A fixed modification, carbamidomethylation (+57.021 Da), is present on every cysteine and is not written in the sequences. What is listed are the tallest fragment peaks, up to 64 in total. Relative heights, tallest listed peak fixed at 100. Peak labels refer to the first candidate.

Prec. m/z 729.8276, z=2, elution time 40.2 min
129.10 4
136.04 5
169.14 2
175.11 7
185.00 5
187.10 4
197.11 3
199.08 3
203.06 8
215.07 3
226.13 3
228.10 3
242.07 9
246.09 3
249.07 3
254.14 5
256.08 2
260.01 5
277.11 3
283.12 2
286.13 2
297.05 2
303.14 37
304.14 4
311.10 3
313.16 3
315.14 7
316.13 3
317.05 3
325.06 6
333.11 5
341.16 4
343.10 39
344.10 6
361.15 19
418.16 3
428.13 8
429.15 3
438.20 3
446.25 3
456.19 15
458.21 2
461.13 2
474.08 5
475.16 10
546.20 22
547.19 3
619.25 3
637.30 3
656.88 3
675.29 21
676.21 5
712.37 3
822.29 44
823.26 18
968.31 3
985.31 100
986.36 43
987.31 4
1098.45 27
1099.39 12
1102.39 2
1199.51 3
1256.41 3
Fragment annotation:
| m/z | ion |
|---|---|
| 136.04 | immonium Y |
| 185.00 | b2-H2O |
| 203.06 | b2 |
| 242.07 | b3-H2O |
| 260.01 | b3 |
| 286.13 | y2-NH3 |
| 303.14 | y2 |
| 333.11 | a4 |
| 343.10 | b4-H2O |
| 361.15 | b4 |
| 418.16 | y3 |
| 446.25 | a5 |
| 456.19 | b5-H2O |
| 458.21 | y4-NH3 |
| 474.08 | b5 |
| 475.16 | y4 |
| 546.20 | y5 |
| 547.19 | y5 iso1 |
| 619.25 | b6-H2O |
| 637.30 | b6 |
| 675.29 | y6 |
| 676.21 | y6 iso1 |
| 822.29 | y7 |
| 823.26 | y7 iso1 |
| 968.31 | y8-NH3 |
| 985.31 | y8 |
| 986.36 | y8 iso1 |
| 1098.45 | y9 |
| 1099.39 | y9 iso1 |
| 1199.51 | y10 |
Best hit: DSGTIYFEAGDQR
Posterior probability: 99%
Modifications: none
Molecular formula: C62H91N17O24
Calculated mass: 1457.6423 Da
Mass error: -1.1 ppm
Share of listed intensity explained: 80%
Cleavages seen: 10 of 12
Protein: Obscurin (OBSCN, Q5VST9)
Location: 3072-3084
Organism: Homo sapiens
Measured neutral mass: 1457.641 Da

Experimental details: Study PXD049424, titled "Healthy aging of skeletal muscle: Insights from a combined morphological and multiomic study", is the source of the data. Organism: Homo sapiens. Sample details: material: skeletal muscle biopsy; clinical group: healthy (no neuromuscular disorder); extract: whole tissue protein lysate, tryptic digest. Proteolysis was carried out with trypsin. Setup: Orbitrap Fusion Lumos, HCD. Fragment m/z values are accurate only to about 0.5.